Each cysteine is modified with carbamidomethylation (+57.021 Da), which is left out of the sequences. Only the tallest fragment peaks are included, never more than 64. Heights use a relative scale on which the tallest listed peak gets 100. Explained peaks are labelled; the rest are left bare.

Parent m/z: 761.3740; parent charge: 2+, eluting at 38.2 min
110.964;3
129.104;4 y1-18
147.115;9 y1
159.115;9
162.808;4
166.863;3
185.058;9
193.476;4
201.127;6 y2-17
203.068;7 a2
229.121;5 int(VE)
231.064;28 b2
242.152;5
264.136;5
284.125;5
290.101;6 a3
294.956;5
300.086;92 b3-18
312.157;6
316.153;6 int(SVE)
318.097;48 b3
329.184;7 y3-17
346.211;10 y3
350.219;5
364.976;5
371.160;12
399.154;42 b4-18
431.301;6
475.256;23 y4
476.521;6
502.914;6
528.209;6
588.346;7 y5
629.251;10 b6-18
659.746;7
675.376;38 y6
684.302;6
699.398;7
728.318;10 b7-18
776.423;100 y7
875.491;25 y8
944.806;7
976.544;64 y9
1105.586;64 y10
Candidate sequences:
#1 DDSVETVTSIEQAK (99%)
Modified residues: none
Calculated monoisotopic mass: 1520.7206 Da
Error: +8.4 ppm
Share of listed intensity explained: 82%
Organism: Homo sapiens
Stretches of unproven order: Q12-A13

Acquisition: The biological source of the sample is Homo sapiens. Tandem mass spectra were obtained by HCD.